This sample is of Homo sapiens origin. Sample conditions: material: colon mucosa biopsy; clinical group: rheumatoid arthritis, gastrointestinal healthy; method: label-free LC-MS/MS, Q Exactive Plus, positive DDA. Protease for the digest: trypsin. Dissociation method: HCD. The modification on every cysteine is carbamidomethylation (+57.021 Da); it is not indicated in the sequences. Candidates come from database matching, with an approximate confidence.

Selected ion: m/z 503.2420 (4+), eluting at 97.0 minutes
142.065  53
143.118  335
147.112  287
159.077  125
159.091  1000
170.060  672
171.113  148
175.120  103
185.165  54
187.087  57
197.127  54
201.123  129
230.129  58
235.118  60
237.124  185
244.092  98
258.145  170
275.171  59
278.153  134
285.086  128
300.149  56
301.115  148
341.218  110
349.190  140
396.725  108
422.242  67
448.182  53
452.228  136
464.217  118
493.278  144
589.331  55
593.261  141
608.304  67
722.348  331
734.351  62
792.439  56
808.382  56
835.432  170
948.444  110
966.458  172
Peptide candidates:
1) WDAWNELKGTSKEDAMK selected as M+1 90%
Molecular formula: C88H133N23O29S
Explained intensity: 35%
Bond coverage: 7 of 16
Organism: Homo sapiens
Assigned peaks: 159.09 [W immonium]; 147.11 [y1]; 966.46 [y9]; 593.26 [y5]; 349.19 [y3]; 278.15 [y2]; 464.22 [y4]; 948.44 [y9-18]; 808.38 [y7]